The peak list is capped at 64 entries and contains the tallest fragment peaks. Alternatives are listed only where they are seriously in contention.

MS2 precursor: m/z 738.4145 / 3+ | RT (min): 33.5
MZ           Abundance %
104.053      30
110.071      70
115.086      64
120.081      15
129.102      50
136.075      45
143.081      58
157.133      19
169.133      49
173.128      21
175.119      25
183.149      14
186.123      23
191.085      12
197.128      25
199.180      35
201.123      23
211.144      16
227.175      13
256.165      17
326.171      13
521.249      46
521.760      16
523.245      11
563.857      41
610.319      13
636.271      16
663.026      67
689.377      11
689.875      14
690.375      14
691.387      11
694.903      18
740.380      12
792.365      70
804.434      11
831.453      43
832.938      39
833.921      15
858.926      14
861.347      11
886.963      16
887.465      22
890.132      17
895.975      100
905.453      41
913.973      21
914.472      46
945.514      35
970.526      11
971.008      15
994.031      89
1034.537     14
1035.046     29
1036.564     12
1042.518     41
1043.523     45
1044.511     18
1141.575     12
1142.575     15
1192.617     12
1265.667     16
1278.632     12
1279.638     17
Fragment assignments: 175.119: y1, 563.857: y10^2, 694.903: y12^2, 831.453: y15^2, 895.975: y16^2, 945.514: y17^2, 994.031: y18^2, 663.026: y18^3, 227.175: b2, 886.963: y16-H2O^2, 887.465: y16-NH3^2, 199.180: a2, 326.171: PVE internal, 120.081: imm. F
Likeliest peptide: ILPVEGTDFDLRKAALLGER (confidence 0.90)
Modifications: none | Molecular formula: C99H165N27O30 | Precursor neutral mass: 2212.222 Da
Probably mixed in: AALSSMEEAEHFNSLGALYGKTVHVHLGVDTGMGR, 5+, precursor 737.76. Ions: 143.081: b2, 256.165: b3, 521.249: y5, 792.365: y8, 905.453: y9, 1141.575: y11, 1278.632: y12

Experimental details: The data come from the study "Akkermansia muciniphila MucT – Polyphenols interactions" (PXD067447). The sample was sourced from Akkermansia muciniphila ATCC BAA-835. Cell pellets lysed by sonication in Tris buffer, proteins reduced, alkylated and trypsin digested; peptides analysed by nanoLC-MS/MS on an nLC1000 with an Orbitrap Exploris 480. Sample conditions: strain: MucT (ATCC BAA-835); material: cells; medium: basal medium; treatment: vehicle control; time: 21 h. enzyme=trypsin. Instrument: Orbitrap Exploris 480; fragmentation: HCD.